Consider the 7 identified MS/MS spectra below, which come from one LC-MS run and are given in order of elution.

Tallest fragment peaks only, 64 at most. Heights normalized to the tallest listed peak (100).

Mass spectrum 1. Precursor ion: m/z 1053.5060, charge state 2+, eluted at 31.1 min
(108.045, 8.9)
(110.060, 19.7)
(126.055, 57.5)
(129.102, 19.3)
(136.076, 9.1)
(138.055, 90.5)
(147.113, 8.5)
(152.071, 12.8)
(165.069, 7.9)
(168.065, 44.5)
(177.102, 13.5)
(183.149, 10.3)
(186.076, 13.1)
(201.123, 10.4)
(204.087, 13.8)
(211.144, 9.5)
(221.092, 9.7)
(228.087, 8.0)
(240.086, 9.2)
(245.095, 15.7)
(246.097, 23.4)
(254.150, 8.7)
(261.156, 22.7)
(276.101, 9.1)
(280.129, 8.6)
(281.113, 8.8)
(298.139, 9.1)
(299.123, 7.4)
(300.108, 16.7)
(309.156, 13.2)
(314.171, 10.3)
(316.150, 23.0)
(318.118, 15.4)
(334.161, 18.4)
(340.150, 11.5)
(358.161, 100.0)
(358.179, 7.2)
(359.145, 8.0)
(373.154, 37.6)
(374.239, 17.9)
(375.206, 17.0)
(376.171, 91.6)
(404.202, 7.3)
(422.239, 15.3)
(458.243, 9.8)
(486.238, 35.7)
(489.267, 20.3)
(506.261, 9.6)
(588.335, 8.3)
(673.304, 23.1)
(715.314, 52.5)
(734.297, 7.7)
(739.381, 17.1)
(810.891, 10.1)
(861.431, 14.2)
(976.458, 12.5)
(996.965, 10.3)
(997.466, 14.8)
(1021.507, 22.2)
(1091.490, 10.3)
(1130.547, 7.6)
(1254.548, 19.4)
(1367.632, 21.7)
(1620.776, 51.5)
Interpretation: LPM[+15.9949]QPGVLYDDSGEVDLNK (high)
Theoretical neutral mass: 2104.9987 Da
Explained intensity: 35%
Bonds covered: 14 of 18
Organism: Legionella pneumophila
Measured neutral mass: 2104.997 Da
Ions assigned: {"1620.776": "y15", "373.154": "int. PM[+15.9949]Q", "486.238": "b4", "261.156": "y2", "1021.507": "precursor-CH4SO++", "1367.632": "y12", "489.267": "y4", "1254.548": "y11", "129.102": "y1-H2O", "374.239": "y3", "739.381": "b7", "422.239": "b4-CH4SO", "997.466": "y18++ M+1", "861.431": "y8", "976.458": "y9", "996.965": "y18++", "1091.490": "y10", "183.149": "a2", "810.891": "y15++", "458.243": "a4", "211.144": "b2", "136.076": "immonium Y", "254.150": "int. PGV", "147.113": "y1", "588.335": "y5", "1130.547": "b10", "358.179": "b3"}

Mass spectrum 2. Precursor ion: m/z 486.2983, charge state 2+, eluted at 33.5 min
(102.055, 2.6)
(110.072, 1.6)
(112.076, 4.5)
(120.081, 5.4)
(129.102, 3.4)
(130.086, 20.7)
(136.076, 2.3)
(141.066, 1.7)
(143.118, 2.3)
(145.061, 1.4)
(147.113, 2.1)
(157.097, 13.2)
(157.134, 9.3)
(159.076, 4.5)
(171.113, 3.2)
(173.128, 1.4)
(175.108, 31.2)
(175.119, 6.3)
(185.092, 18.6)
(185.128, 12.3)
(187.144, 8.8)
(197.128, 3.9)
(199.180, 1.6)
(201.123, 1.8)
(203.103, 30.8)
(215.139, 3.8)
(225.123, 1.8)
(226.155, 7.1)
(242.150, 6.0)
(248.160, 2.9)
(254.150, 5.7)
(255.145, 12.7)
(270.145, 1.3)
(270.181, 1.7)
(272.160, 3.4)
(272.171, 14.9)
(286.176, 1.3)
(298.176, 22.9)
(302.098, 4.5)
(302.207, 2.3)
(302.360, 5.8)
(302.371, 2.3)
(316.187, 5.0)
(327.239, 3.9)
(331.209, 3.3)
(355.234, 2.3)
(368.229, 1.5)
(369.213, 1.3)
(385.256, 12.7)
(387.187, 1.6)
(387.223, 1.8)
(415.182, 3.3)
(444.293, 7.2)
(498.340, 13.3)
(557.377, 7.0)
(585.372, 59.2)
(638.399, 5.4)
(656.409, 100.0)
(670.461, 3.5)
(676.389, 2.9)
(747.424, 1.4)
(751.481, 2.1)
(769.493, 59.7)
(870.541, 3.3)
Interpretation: TTIASLLPR (high)
Theoretical neutral mass: 970.5811 Da
Explained intensity: 77%
Bonds covered: 8 of 8
Organism: Legionella pneumophila
Measured neutral mass: 970.582 Da
Ions assigned: {"656.409": "y6", "769.493": "y7", "585.372": "y5", "175.108": "a2", "203.103": "b2", "298.176": "b3-H2O", "185.092": "b2-H2O", "272.171": "y2", "498.340": "y4", "385.256": "y3", "255.145": "y2-NH3", "185.128": "int. IA", "157.134": "int. IA-CO", "187.144": "int. TI-CO", "175.119": "y1", "254.150": "int. IAS-H2O", "638.399": "y6-H2O", "316.187": "b3", "159.076": "int. AS", "197.128": "int. TI-H2O", "215.139": "int. TI", "272.160": "int. IAS", "870.541": "y8", "751.481": "y7-H2O", "387.223": "b4", "201.123": "int. SL", "141.066": "int. AS-H2O", "368.229": "y3-NH3", "173.128": "int. SL-CO", "369.213": "b4-H2O", "286.176": "int. TIA"}

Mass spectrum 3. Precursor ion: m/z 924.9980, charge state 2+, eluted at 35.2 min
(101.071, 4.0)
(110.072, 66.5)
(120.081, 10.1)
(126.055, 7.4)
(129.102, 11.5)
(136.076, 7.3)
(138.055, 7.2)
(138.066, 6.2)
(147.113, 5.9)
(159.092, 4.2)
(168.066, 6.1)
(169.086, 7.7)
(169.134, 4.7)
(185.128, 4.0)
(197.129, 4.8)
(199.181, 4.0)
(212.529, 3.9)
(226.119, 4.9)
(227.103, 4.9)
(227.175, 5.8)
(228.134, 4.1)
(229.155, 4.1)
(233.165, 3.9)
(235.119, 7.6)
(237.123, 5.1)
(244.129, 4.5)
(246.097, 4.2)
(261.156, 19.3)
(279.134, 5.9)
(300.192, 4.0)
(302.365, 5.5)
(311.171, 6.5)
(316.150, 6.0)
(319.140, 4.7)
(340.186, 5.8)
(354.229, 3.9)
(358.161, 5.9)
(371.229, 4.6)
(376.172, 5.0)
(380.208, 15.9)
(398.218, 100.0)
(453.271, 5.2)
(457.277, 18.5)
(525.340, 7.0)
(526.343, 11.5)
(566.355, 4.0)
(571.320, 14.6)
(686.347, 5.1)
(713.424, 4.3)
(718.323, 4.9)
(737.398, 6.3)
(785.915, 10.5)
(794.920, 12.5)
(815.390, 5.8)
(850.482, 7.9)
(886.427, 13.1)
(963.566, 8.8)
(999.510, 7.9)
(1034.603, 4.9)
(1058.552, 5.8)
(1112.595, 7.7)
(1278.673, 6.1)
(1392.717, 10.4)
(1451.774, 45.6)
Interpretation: FLHPEILIAEDNPVNK (high)
Theoretical neutral mass: 1847.9781 Da
Explained intensity: 73%
Bonds covered: 10 of 15
Measured neutral mass: 1847.981 Da
Ions assigned: {"398.218": "b3", "110.072": "immonium H", "1451.774": "y13", "457.277": "y4", "380.208": "b3-H2O", "571.320": "y5", "886.427": "y8", "794.920": "b14++", "129.102": "y1-H2O", "785.915": "b14-H2O++", "1392.717": "b12", "120.081": "immonium F", "963.566": "b8", "999.510": "y9", "850.482": "b7", "1112.595": "y10", "235.119": "int. HP", "311.171": "int. NPV", "737.398": "b6", "1278.673": "b11", "147.113": "y1", "815.390": "y7", "340.186": "int. PEI", "227.175": "int. IL", "453.271": "int. PEIL", "686.347": "y6", "1034.603": "b9", "227.103": "int. PE", "197.129": "int. PV", "169.134": "int. PV-CO", "244.129": "y2-NH3", "566.355": "int. PEILI", "185.128": "int. IA", "199.181": "int. IL-CO", "233.165": "a2"}

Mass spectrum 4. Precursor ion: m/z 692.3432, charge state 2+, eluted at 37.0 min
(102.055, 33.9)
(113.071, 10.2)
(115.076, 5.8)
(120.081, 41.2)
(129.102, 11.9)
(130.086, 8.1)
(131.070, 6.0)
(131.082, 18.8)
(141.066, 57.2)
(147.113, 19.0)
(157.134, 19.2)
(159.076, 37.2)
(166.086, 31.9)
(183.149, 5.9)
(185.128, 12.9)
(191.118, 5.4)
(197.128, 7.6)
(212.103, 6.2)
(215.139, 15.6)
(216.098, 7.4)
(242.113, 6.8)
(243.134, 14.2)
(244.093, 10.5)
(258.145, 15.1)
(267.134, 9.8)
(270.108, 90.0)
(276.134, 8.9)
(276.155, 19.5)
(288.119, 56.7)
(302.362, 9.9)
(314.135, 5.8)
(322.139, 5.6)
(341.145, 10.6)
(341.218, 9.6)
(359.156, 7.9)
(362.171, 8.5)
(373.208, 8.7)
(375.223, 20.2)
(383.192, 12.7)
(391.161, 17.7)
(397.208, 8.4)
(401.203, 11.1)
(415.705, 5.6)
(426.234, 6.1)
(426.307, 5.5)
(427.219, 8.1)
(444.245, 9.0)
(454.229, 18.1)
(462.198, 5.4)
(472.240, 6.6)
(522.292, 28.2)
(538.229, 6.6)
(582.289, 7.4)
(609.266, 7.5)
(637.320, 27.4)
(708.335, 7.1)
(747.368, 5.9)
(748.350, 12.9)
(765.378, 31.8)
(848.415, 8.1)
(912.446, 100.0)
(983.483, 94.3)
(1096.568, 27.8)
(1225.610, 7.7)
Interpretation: GTELAFQDFVEK (high)
Theoretical neutral mass: 1382.6718 Da
Explained intensity: 82%
Bonds covered: 10 of 11
Measured neutral mass: 1382.672 Da
Ions assigned: {"912.446": "y7", "983.483": "y8", "270.108": "b3-H2O", "141.066": "b2-H2O", "288.119": "b3", "120.081": "immonium F", "159.076": "b2", "102.055": "immonium E", "765.378": "y6", "522.292": "y4", "1096.568": "y9", "637.320": "y5", "375.223": "y3", "276.155": "y2", "157.134": "int. LA-CO", "147.113": "y1", "131.082": "a2", "454.229": "b5-H2O", "391.161": "int. FQD", "215.139": "int. EL-CO", "258.145": "y2-H2O", "243.134": "int. EL", "185.128": "int. LA", "748.350": "y6-NH3", "383.192": "y6++", "129.102": "y1-H2O", "401.203": "b4", "244.093": "int. QD", "444.245": "a5", "276.134": "int. FQ", "373.208": "a4", "362.171": "int. DFV", "130.086": "y1-NH3", "1225.610": "y10", "216.098": "int. QD-CO", "472.240": "b5", "538.229": "int. FQDF", "747.368": "b7", "462.198": "int. AFQD"}

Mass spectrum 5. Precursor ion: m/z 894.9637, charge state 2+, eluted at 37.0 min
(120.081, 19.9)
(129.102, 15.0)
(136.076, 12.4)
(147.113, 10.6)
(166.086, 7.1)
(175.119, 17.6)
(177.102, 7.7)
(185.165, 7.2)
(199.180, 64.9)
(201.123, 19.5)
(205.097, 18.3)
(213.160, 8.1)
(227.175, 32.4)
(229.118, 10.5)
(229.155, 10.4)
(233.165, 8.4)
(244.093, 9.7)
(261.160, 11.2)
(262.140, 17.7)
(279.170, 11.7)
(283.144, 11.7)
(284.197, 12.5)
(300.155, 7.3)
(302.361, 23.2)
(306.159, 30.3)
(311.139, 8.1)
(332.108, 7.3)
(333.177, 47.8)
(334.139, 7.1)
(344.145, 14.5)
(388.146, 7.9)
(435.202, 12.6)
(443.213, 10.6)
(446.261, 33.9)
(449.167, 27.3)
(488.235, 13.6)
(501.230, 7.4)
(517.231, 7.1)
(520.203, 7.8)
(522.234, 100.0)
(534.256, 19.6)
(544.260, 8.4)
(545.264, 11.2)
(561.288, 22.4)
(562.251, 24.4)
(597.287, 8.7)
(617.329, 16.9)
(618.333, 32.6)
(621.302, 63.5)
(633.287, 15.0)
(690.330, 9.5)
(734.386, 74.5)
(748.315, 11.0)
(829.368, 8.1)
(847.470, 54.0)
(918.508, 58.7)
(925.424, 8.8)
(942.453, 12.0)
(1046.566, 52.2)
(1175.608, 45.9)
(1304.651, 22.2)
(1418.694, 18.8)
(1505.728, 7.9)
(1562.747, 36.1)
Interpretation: ILGSNEEQALLVSEMR (high)
Theoretical neutral mass: 1787.9087 Da
Explained intensity: 56%
Bonds covered: 14 of 15
Organism: Legionella pneumophila
Measured neutral mass: 1787.913 Da
Ions assigned: {"522.234": "y4", "734.386": "y6", "199.180": "a2", "621.302": "y5", "918.508": "y8", "847.470": "y7", "1046.566": "y9", "1175.608": "y10", "1562.747": "y14", "227.175": "b2", "306.159": "y2", "1304.651": "y11", "1418.694": "y12", "175.119": "y1", "435.202": "y3", "284.197": "b3", "942.453": "b9", "244.093": "int. NE", "925.424": "b9-NH3", "597.287": "b6-NH3", "213.160": "int. LV", "1505.728": "y13", "388.146": "int. GSNE", "185.165": "int. LV-CO"}

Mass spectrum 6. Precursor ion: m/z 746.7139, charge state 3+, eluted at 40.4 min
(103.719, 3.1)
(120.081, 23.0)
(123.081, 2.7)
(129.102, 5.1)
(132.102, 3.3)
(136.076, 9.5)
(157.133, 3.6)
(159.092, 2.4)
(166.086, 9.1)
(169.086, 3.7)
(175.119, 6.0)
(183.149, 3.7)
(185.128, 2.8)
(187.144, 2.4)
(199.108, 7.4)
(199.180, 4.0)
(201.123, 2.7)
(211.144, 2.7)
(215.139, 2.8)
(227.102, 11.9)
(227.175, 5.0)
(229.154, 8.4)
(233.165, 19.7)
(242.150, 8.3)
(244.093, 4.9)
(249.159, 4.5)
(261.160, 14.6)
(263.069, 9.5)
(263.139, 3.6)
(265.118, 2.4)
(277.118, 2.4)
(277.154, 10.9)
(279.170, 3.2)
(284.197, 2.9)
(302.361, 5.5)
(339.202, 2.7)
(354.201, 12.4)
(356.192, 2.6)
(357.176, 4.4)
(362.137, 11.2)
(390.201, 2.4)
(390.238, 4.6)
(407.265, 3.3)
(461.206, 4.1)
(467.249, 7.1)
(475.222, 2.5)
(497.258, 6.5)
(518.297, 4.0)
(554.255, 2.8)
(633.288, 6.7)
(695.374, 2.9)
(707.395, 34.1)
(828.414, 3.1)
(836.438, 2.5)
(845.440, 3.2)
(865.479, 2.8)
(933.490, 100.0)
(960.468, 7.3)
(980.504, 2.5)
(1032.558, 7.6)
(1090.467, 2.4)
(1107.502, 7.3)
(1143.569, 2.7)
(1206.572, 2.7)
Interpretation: IFENELVDM[+15.9949]VVPEPLGGAHR (high)
Theoretical neutral mass: 2237.1151 Da
Explained intensity: 70%
Bonds covered: 12 of 19
Organism: Legionella pneumophila
Measured neutral mass: 2237.120 Da
Ions assigned: {"933.490": "y9", "707.395": "y7", "120.081": "immonium F", "233.165": "a2", "261.160": "b2", "354.201": "y7++", "227.102": "int. PE", "362.137": "int. VDM[+15.9949]", "263.069": "int. DM[+15.9949]", "1032.558": "y10", "199.108": "int. PE-CO", "1107.502": "b9", "960.468": "b8", "467.249": "y9++", "633.288": "b5", "497.258": "y5", "175.119": "y1", "244.093": "int. EN", "357.176": "int. NEL", "461.206": "int. VDM[+15.9949]V", "183.149": "int. PL-CO", "845.440": "b7", "828.414": "b7-NH3", "211.144": "int. PL", "1206.572": "b10", "836.438": "y8", "475.222": "int. LVDM[+15.9949]", "277.118": "int. FE", "390.201": "b3", "1090.467": "b9-NH3"}

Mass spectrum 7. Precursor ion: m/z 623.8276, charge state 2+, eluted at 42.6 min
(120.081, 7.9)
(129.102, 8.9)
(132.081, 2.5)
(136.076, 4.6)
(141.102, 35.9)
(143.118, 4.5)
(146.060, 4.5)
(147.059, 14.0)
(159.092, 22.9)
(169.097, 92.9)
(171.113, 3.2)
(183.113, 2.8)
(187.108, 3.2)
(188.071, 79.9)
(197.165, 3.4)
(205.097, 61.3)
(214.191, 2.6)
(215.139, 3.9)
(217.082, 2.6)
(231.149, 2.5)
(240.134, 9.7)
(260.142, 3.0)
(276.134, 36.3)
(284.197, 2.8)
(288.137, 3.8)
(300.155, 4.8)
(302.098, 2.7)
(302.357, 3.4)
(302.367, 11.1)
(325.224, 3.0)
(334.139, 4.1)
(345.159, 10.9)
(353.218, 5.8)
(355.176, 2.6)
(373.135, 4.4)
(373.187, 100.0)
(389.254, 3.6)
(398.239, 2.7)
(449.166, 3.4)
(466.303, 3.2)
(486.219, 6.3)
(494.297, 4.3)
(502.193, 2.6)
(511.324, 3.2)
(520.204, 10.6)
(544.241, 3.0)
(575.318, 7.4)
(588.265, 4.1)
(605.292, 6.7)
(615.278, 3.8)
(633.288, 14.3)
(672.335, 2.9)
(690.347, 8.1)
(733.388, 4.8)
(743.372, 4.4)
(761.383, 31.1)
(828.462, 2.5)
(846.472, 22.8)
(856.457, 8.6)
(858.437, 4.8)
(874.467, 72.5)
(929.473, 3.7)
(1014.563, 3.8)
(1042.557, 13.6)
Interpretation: KLFGEDAIPAW (high)
Theoretical neutral mass: 1245.6394 Da
Explained intensity: 68%
Bonds covered: 7 of 10
Measured neutral mass: 1245.641 Da
Ions assigned: {"373.187": "y3", "169.097": "int. PA", "874.467": "b8", "205.097": "y1", "276.134": "y2", "141.102": "int. PA-CO", "761.383": "b7", "159.092": "immonium W", "846.472": "a8", "1042.557": "b10", "856.457": "b8-H2O", "690.347": "b6", "120.081": "immonium F", "575.318": "b5", "353.218": "int. AIPA", "300.155": "int. DAI", "733.388": "a7", "373.135": "int. GEDA", "743.372": "b7-H2O", "334.139": "int. FGE", "1014.563": "a10", "389.254": "b3", "449.166": "int. FGED", "672.335": "y6", "302.098": "int. GED", "355.176": "y3-H2O", "214.191": "a2"}

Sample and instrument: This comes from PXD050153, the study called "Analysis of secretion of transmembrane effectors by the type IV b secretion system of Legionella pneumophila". Sample origin: Legionella pneumophila. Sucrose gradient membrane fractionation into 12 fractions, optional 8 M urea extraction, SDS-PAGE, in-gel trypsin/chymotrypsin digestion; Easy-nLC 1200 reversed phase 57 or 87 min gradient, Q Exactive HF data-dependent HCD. Protein digestion was performed with trypsin. Which fragmentation method? HCD.